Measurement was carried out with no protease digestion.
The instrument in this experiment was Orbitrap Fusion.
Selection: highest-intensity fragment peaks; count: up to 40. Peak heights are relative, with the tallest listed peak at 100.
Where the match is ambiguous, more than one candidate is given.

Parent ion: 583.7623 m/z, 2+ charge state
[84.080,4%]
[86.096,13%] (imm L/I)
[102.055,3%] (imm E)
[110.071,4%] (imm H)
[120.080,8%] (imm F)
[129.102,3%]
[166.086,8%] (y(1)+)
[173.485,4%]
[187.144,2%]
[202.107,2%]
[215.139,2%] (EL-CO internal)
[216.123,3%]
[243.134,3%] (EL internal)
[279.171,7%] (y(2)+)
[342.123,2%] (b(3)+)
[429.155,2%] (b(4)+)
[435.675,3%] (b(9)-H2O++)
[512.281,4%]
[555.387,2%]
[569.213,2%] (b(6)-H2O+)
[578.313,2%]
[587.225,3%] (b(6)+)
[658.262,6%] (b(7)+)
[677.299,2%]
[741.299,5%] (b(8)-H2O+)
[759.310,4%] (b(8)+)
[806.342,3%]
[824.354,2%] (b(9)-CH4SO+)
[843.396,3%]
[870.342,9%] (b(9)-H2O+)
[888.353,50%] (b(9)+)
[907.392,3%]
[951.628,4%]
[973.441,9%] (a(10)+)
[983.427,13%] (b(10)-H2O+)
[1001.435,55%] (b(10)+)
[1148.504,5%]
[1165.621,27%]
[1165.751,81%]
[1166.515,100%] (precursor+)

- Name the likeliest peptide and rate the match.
  GM[Oxidation]HSSAATELF
ID confidence: 0.99

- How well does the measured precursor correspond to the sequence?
  Calculated m/z: 583.7610; error: +2.3 ppm.

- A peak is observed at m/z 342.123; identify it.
  m/z 342.123 = b(3)+; the first 3 residues (GMH), charge 1+.

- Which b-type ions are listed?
  b3, b4, b6, b7, b8, b9 and b10.